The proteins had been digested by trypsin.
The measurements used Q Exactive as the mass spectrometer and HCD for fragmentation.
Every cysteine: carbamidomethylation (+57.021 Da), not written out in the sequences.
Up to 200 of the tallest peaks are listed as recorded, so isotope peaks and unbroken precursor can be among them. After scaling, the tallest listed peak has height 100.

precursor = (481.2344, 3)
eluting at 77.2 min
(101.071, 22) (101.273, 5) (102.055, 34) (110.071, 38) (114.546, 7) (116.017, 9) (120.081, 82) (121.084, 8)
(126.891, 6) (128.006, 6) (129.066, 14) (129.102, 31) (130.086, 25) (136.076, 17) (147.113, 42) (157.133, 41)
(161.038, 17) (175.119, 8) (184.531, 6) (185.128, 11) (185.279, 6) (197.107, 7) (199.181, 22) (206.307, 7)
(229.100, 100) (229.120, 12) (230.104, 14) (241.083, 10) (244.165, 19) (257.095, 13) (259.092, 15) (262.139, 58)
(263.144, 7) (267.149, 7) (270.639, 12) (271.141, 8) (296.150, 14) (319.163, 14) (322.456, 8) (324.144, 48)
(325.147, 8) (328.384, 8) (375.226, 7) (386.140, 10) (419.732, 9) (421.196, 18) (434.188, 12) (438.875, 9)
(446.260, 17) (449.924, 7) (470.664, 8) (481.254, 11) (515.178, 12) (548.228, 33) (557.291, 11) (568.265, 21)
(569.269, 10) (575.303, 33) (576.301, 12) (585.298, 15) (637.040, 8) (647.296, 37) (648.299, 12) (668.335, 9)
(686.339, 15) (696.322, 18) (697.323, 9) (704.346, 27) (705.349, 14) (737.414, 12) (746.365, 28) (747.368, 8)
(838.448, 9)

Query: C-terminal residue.
It is lysine (K).

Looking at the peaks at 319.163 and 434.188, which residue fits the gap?
Delta = 115.025; match: aspartate (D) (residue mass 115.027).

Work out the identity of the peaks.
y1	147.113
y2	262.139
y3	319.163
y4	434.188
y5	548.228
y6	647.296
y7	746.365
b2	324.144
b3	421.196
b4	568.265
b5	696.322
y1-H2O	129.102
y1-NH3	130.086
a2	296.150
imm Q	101.071
imm H	110.071
imm F	120.081
imm F iso1	121.084
y2 iso1	263.144
b2 iso1	325.147
b4 iso1	569.269
y6 iso1	648.299
b5 iso1	697.323
y7 iso1	747.368

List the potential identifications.
HWPFQVVNDGDK
Conf.: high, 99%